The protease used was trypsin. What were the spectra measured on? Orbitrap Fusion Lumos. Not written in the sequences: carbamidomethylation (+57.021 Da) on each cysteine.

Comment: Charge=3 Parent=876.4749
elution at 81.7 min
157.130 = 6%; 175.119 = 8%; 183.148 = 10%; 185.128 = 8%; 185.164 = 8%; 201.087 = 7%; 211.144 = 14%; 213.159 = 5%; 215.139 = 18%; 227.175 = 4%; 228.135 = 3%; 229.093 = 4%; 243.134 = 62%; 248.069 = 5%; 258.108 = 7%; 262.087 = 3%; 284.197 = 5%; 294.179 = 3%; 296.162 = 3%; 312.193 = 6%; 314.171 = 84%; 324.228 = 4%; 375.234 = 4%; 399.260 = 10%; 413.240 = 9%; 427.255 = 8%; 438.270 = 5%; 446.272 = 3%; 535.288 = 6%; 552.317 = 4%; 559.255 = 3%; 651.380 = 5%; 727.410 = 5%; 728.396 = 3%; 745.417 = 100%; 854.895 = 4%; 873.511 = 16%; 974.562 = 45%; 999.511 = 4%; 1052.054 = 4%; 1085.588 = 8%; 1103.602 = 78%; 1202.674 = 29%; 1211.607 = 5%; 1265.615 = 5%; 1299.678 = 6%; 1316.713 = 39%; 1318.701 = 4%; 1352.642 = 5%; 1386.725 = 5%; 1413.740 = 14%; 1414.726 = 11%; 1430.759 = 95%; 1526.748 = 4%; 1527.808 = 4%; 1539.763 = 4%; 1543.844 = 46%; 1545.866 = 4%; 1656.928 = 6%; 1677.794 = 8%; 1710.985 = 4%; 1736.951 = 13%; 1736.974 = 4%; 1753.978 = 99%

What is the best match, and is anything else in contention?
LEALVSCTPLLNNVETKPTTATVR (99%)

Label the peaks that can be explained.
y1 175.119; y3 375.234; y4 446.272; y7 745.417; y8 873.511; y9 974.562; y10 1103.602; y11 1202.674; y12 1316.713; y13 1430.759; y14 1543.844; y15 1656.928; y16 1753.978; b2 243.134; b3 314.171; b4 427.255; y7-H2O 727.410; y7-NH3 728.396; y10-H2O 1085.588; y12-NH3 1299.678; y13-NH3 1413.740; y16-NH3 1736.951; y18-NH3++ 999.511; b3-H2O 296.162; a2 215.139; a4 399.260; int PL-CO 183.148; int AL 185.128; int LV-CO 185.164; int EA 201.087; int PL 211.144; int LV 213.159; int LL 227.175; int LN 228.135; int NN 229.093; int SC 248.069; int CT 262.087; int ALV 284.197; int TPL-H2O 294.179; int TPL 312.193; int PLL 324.228; int EALV 413.240; int PLLN 438.270; int PLLNN 552.317; int PLLNNV 651.380

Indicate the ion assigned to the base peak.
At m/z 745.417: y7, corresponding to the last 7 residues (PTTATVR), charge 1+.

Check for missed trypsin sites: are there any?
Missed cleavages: none.

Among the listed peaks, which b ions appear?
b2, b3 and b4.

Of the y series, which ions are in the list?
y1, y3, y4, y7, y8, y9, y10, y11, y12, y13, y14, y15 and y16.